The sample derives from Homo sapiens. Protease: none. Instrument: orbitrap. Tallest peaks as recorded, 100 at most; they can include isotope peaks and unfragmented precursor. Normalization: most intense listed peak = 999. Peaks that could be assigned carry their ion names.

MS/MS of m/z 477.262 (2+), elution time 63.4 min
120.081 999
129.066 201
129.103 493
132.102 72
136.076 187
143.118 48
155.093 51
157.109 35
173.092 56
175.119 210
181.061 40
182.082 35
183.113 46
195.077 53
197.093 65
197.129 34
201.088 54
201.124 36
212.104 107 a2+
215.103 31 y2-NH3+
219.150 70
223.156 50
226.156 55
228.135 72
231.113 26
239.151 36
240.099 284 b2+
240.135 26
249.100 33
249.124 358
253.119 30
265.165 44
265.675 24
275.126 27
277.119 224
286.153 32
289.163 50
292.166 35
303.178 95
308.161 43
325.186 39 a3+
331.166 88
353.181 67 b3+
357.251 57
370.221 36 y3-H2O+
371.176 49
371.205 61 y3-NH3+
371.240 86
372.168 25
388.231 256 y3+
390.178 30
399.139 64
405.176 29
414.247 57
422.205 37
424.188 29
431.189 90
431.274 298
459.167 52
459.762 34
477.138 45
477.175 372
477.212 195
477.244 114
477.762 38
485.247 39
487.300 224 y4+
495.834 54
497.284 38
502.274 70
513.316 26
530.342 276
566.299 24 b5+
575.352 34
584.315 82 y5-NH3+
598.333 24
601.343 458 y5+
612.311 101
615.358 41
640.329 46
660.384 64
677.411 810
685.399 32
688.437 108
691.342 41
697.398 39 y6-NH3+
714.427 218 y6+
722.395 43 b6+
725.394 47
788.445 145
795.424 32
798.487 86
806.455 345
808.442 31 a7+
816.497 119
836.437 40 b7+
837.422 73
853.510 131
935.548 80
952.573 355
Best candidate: [-17.0265]-QQLNVRNV
Confidence: 99%
Close rivals: -
PTMs: cyclisation to pyroglutamate on the N-terminus | Molecular formula: C40H68N14O13 | Monoisotopic mass: 952.5090 Da | Bond coverage: 6 of 7 | Species: Homo sapiens | Neutral mass: 952.509 Da | Stretches of unproven order: Q1-Q2
Likely co-fragmented peptide: FEFVKQR/2 at m/z 477.26, with y1+ = 175.12 | b2+ = 277.12 | y2+ = 303.18 | b3+ = 424.19 | y3+ = 431.27 | y4+ = 530.34 | y5+ = 677.41 | y6+ = 806.46